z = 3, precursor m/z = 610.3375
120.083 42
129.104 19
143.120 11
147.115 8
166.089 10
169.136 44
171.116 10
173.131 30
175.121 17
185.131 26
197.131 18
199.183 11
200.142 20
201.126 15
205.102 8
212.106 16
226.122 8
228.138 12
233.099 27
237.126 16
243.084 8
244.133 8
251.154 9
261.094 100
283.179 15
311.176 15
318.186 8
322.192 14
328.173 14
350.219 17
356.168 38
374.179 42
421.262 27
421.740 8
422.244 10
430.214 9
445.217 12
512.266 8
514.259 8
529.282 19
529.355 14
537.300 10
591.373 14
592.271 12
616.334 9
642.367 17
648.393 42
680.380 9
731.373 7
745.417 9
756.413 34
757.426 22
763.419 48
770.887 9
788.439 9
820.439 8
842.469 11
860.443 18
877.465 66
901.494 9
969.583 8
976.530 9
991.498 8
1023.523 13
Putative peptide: DKWVIGGPVNN(+0.98)GGIVFR
Confidence in the match: secure
Modifications: deamidation on N11
Theoretical neutral mass: 1827.9632 Da
Precursor mass error: +15.0 ppm
Explained intensity: 38%
Backbone bonds with an ion: 13 of 16
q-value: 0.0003
Residues whose order the peaks leave open: D1-K2, G13-I14
Peak identities:
120.083: imm. F
175.121: y1
212.106: int(GGP)
226.122: b2-H2O
228.138: int(IGG)
244.133: b2
311.176: int(PVN)
322.192: y2
421.262: y3
430.214: b3
529.282: b4
537.300: y10 2+
591.373: y5
642.367: b5
648.393: y6
756.413: b7
763.419: y7
860.443: y8-NH3
877.465: y8
976.530: y9

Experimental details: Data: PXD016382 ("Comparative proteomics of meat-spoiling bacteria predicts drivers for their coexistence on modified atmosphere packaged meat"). Sample conditions: material: bacterial cells; medium: meat simulation medium; time: exponential growth phase. Proteins were proteolysed with trypsin. Fragmentation by HCD; spectra measured on Q Exactive HF-X.